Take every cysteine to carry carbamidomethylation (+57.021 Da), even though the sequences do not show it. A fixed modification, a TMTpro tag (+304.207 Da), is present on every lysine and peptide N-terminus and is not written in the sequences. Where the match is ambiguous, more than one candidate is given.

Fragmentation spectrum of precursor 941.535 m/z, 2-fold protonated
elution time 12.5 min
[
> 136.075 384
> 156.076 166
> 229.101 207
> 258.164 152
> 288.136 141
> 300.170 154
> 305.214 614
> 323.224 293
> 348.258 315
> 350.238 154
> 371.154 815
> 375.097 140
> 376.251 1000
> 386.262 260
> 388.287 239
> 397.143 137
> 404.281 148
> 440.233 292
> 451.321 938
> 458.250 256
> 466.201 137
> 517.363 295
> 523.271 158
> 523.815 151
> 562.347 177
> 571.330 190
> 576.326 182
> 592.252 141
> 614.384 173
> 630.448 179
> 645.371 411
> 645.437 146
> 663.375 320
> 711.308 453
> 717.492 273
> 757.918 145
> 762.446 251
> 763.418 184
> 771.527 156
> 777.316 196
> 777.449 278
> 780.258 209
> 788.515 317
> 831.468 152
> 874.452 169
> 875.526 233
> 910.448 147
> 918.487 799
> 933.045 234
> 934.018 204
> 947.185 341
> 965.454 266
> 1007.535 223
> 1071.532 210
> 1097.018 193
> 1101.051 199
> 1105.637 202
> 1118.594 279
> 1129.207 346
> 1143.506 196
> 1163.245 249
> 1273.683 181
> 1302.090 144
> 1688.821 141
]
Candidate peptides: {"AWTVLTEYYK": "99%"}
Mods: only the fixed ones | Matched intensity: 31% | Species: Homo sapiens | Order not fixed by the main ion series: W2-T3, T6-E7
Peak assignments:
y1	451.321
y2	614.384
y3	777.449
y5	1007.535
b1	376.251
b3	663.375
b4	762.446
b5	875.526
b7	1105.637
b3-H2O	645.371
a1	348.258
Y immonium	136.075
whole tag	305.214

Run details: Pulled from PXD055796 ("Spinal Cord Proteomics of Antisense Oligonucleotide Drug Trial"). The analysed material came from Homo sapiens. Recorded for this sample: run type: fraction series; material: spinal cord tissue; extract: high-pH reversed-phase peptide fraction; fraction: 23. Peptides were generated by digestion with trypsin. The spectra come from Orbitrap Astral, and fragmentation was by HCD.